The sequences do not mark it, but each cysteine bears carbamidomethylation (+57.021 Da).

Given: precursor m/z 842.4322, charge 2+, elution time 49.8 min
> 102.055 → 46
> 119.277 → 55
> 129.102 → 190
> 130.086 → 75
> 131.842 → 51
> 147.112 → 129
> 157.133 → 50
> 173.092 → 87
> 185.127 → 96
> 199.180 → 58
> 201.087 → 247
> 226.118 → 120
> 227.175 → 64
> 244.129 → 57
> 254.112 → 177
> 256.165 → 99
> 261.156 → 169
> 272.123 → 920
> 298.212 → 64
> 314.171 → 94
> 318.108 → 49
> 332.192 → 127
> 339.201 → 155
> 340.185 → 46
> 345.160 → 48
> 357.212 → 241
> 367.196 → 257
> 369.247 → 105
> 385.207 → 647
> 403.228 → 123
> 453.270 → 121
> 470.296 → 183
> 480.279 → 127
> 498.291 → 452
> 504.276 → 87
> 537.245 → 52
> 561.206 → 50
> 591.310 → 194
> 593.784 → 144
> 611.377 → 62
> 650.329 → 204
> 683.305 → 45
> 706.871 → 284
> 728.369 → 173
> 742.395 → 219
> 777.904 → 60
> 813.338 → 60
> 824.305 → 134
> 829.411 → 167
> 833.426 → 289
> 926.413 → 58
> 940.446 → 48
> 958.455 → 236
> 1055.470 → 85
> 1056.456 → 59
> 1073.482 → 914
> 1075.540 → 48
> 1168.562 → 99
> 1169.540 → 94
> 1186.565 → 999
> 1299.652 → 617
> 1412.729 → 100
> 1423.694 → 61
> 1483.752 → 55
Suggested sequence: EAALLIDETHSTAANK (confidence 99%)
PTMs: none; Molecular formula: C71H118N20O27; Theoretical neutral mass: 1682.8475 Da; Precursor error: +1.4 ppm; Explained intensity: 90%; Bond coverage: 15 of 15; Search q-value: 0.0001; Protein match: Aminopeptidase (AXG93_1193s1200, A0A176WNE6); Taxon: Marchantia polymorpha
Explained peaks:
> 102.055 → 46 "a1"
> 119.277 → 55 "n/a"
> 129.102 → 190 "y1-H2O"
> 130.086 → 75 "y1-NH3"
> 131.842 → 51 "n/a"
> 147.112 → 129 "y1"
> 157.133 → 50 "internal AL-CO"
> 173.092 → 87 "a2"
> 185.127 → 96 "internal AL"
> 199.180 → 58 "internal LL-CO"
> 201.087 → 247 "b2"
> 226.118 → 120 "n/a"
> 227.175 → 64 "internal LL"
> 244.129 → 57 "a3"
> 254.112 → 177 "b3-H2O"
> 256.165 → 99 "internal AAL"
> 261.156 → 169 "y2"
> 272.123 → 920 "b3"
> 298.212 → 64 "internal ALL"
> 314.171 → 94 "n/a"
> 318.108 → 49 "n/a"
> 332.192 → 127 "y3"
> 339.201 → 155 "n/a"
> 340.185 → 46 "n/a"
> 345.160 → 48 "n/a"
> 357.212 → 241 "a4"
> 367.196 → 257 "b4-H2O"
> 369.247 → 105 "internal AALL"
> 385.207 → 647 "b4"
> 403.228 → 123 "y4"
> 453.270 → 121 "n/a"
> 470.296 → 183 "a5"
> 480.279 → 127 "b5-H2O"
> 498.291 → 452 "b5"
> 504.276 → 87 "y5"
> 537.245 → 52 "y10 2+"
> 561.206 → 50 "n/a"
> 591.310 → 194 "y6"
> 593.784 → 144 "y11 2+"
> 611.377 → 62 "b6"
> 650.329 → 204 "y12 2+"
> 683.305 → 45 "n/a"
> 706.871 → 284 "y13 2+"
> 728.369 → 173 "y7"
> 742.395 → 219 "y14 2+"
> 777.904 → 60 "y15 2+"
> 813.338 → 60 "n/a"
> 824.305 → 134 "n/a"
> 829.411 → 167 "y8"
> 833.426 → 289 "parent-H2O 2+"
> 926.413 → 58 "n/a"
> 940.446 → 48 "y9-H2O"
> 958.455 → 236 "y9"
> 1055.470 → 85 "y10-H2O"
> 1056.456 → 59 "y10-NH3"
> 1073.482 → 914 "y10"
> 1075.540 → 48 "b10-H2O"
> 1168.562 → 99 "y11-H2O"
> 1169.540 → 94 "y11-NH3"
> 1186.565 → 999 "y11"
> 1299.652 → 617 "y12"
> 1412.729 → 100 "y13"
> 1423.694 → 61 "b14"
> 1483.752 → 55 "n/a"

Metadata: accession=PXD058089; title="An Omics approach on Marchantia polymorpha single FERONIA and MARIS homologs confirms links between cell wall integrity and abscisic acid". Sample source (organism): Marchantia polymorpha. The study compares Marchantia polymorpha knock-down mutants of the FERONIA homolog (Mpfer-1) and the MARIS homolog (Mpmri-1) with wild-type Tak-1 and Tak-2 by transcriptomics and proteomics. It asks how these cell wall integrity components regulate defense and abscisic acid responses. The sample: run type: fraction series; material: thallus with rhizoids; pooled conditions: Tak-1, Tak-2, Mpfer-1, Mpmri-1; extract: strong cation exchange fractionation; fraction: SCX fraction 5. The peptides result from digestion with trypsin. Instrument: Q Exactive Plus; fragmentation: HCD.